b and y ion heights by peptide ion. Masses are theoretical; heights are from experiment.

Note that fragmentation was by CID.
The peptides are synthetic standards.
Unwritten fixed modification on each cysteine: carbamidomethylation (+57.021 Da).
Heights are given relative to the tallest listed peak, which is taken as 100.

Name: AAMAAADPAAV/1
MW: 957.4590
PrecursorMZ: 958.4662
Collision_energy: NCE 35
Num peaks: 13
345.159 2 b4
357.213 8 y4
416.196 4 b5
472.240 5 y5
487.233 6 b6
543.277 3 y6
602.260 41 b7
614.314 3 y7
685.352 4 y8
699.313 5 b8
770.350 29 b9
816.392 3 y9
841.387 100 b10

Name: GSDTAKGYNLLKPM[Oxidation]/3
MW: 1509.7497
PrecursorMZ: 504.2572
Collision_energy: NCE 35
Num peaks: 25
145.061 1 b2
166.053 4 y1
252.646 3 y4(2+)
260.088 3 b3
263.106 80 y2
309.148 9 b7(2+)
361.135 8 b4
366.210 12 y6(2+)
391.201 41 y3
432.173 9 b5
447.701 16 b9(2+)
476.252 12 y8(2+)
504.285 4 y4
540.299 10 y9(2+)
560.267 16 b6
575.818 24 y10(2+)
617.289 42 b7
624.833 4 b12(2+)
626.342 48 y11(2+)
673.359 4 b13(2+)
683.855 100 y12(2+)
731.412 6 y6
780.352 9 b8
894.395 14 b9
1007.479 3 b10

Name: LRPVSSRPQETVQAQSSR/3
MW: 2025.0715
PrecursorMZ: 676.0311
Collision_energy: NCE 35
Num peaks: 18
270.192 7 b2
398.743 3 b7(2+)
548.279 3 y5
575.820 4 b10(2+)
615.807 1 y11(2+)
626.344 4 b11(2+)
640.378 3 b6
737.374 1 y13(2+)
739.907 5 b13(2+)
775.406 5 y7
780.890 6 y14(2+)
830.424 2 y15(2+)
839.455 6 b15(2+)
876.453 6 y8
878.950 100 y16(2+)
926.487 2 b17(2+)
1005.496 2 y9
1230.607 4 y11

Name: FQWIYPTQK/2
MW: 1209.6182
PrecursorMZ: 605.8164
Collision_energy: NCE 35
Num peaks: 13
276.134 36 b2
376.219 1 y3
462.214 19 b3
473.272 28 y4
575.298 19 b4
636.335 38 y5
738.361 18 b5
749.419 28 y6
835.414 1 b6
935.499 100 y7
936.461 44 b7
1063.557 2 y8
1064.520 4 b8

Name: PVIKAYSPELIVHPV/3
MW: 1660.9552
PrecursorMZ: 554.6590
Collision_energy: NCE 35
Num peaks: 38
197.128 11 b2
215.139 64 y2
219.657 4 b4(2+)
226.137 4 y4(2+)
255.176 4 b5(2+)
282.679 7 y5(2+)
310.213 5 b3
336.708 5 b6(2+)
339.221 16 y6(2+)
352.198 14 y3
380.224 7 b7(2+)
403.742 4 y7(2+)
428.750 21 b8(2+)
438.307 16 b4
451.266 48 y4
452.269 93 y8(2+)
493.271 80 b9(2+)
495.785 38 y9(2+)
509.345 29 b5
564.350 48 y5
577.316 7 y10(2+)
606.355 30 b11(2+)
612.835 4 y11(2+)
655.890 14 b12(2+)
672.408 20 b6
676.882 12 y12(2+)
677.434 73 y6
724.419 93 b13(2+)
733.424 100 y13(2+)
759.440 61 b7
772.945 52 b14(2+)
782.958 25 y14(2+)
806.477 12 y7
903.530 14 y8
985.535 23 b9
990.562 4 y9
1098.619 7 b10
1310.772 4 b12

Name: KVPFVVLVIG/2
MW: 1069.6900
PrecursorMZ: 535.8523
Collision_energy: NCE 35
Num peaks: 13
189.123 7 y2
228.171 2 b2
288.192 2 y3
392.260 5 b7(2+)
401.276 6 y4
441.794 49 b8(2+)
498.336 100 b9(2+)
500.344 7 y5
571.360 7 b5
670.429 10 b6
783.513 7 b7
843.534 5 y8
882.581 38 b8

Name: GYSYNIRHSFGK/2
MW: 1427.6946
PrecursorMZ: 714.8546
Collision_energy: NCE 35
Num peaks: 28
204.134 5 y2
221.092 6 b2
308.124 11 b3
351.203 24 y3
422.743 2 y7(2+)
438.235 30 y4
471.187 7 b4
479.764 12 y8(2+)
496.241 6 b8(2+)
539.757 30 b9(2+)
561.296 40 y9(2+)
575.294 29 y5
585.230 9 b5
604.812 93 y10(2+)
613.291 41 b10(2+)
641.802 100 b11(2+)
686.344 13 y11(2+)
698.314 74 b6
731.395 49 y6
844.479 28 y7
854.416 52 b7
958.522 32 y8
991.474 46 b8
1078.506 38 b9
1121.585 12 y9
1208.617 16 y10
1225.575 28 b10
1282.596 15 b11

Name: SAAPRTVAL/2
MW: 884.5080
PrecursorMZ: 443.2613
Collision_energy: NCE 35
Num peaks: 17
132.102 6 y1
159.076 24 b2
203.139 19 y2
230.114 26 b3
328.708 16 y6(2+)
342.195 5 b7(2+)
364.227 84 y7(2+)
377.714 16 b8(2+)
399.745 2 y8(2+)
403.255 1 y4
483.267 2 b5
559.356 2 y5
584.315 2 b6
656.409 100 y6
683.383 39 b7
727.446 40 y7
754.421 37 b8

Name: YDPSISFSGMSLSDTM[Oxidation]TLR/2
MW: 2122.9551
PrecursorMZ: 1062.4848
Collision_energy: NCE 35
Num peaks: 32
389.251 2 y3
536.286 1 y4
576.266 9 b5
585.778 2 y10(2+)
637.334 8 y5
663.298 2 b6
752.361 7 y6
774.855 2 y14(2+)
810.367 9 b7
831.397 3 y15(2+)
839.393 22 y7
874.913 1 y16(2+)
897.399 8 b8
923.440 100 y17(2+)
952.477 16 y8
954.420 6 b9
980.953 1 y18(2+)
1039.509 29 y9
1085.461 7 b10
1170.549 6 y10
1172.493 6 b11
1227.571 16 y11
1285.577 5 b12
1314.603 19 y12
1372.609 4 b13
1461.671 9 y13
1487.636 2 b14
1548.703 24 y14
1661.787 2 y15
1735.719 1 b16
1836.767 2 b17
1949.851 1 b18

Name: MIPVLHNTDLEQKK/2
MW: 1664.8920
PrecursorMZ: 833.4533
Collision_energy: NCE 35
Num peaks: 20
403.266 2 y3
441.253 2 b4
554.337 2 b5
556.788 1 y9(2+)
613.330 6 y10(2+)
645.393 8 y5
691.396 3 b6
711.391 100 y12(2+)
760.420 3 y6
767.933 1 y13(2+)
805.439 4 b7
861.468 2 y7
975.511 7 y8
1021.514 6 b9
1112.569 13 y9
1134.598 2 b10
1225.654 4 y10
1263.640 3 b11
1391.699 2 b12
1421.775 4 y12

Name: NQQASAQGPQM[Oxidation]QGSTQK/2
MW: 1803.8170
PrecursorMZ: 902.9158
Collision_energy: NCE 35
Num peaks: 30
371.167 6 b3
376.219 4 y3
442.204 13 b4
463.251 3 y4
520.273 11 y5
529.237 4 b5
600.274 6 b6
638.801 1 y12(2+)
648.331 8 y6
682.317 2 y13(2+)
717.836 1 y14(2+)
728.332 18 b7
781.865 17 y15(2+)
785.354 9 b8
795.367 9 y7
845.894 5 y16(2+)
1010.465 4 b10
1020.478 29 y9
1077.499 100 y10
1157.500 4 b11
1205.558 26 y11
1276.595 18 y12
1285.559 8 b12
1342.580 3 b13
1363.627 28 y13
1429.612 3 b14
1434.664 13 y14
1530.660 2 b15
1562.723 3 y15
1658.719 2 b16

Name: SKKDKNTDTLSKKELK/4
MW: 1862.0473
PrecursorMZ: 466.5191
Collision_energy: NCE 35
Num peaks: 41
147.113 4 y1
216.134 11 b2
234.470 1 b6(3+)
259.171 2 y4(2+)
260.197 22 y2
294.179 15 b5(2+)
340.177 2 b9(3+)
344.229 2 b3
351.201 5 b6(2+)
366.734 4 y6(2+)
377.872 2 b10(3+)
388.227 1 y10(3+)
389.239 4 y3
401.725 4 b7(2+)
406.882 1 b11(3+)
423.276 5 y7(2+)
426.242 4 y11(3+)
459.256 25 b4
468.940 1 y12(3+)
473.800 11 y8(2+)
492.279 9 b13(3+)
507.282 6 y13(3+)
509.762 10 b9(2+)
517.334 12 y4
531.314 11 y9(2+)
535.293 100 b14(3+)
549.981 52 y14(3+)
566.304 19 b10(2+)
572.988 83 b15(3+)
581.838 15 y10(2+)
587.351 10 b5
592.679 6 y15(3+)
609.820 8 b11(2+)
638.859 10 y11(2+)
645.429 4 y5
673.867 5 b12(2+)
702.906 4 y12(2+)
732.461 6 y6
737.915 1 b13(2+)
760.420 8 y13(2+)
802.442 2 b7

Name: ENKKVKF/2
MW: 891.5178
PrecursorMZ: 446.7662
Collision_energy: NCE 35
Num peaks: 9
166.086 45 y1
261.176 1 y4(2+)
294.181 27 y2
300.179 5 b5(2+)
364.227 53 b6(2+)
372.188 3 b3
382.245 72 y6(2+)
599.351 100 b5
727.446 62 b6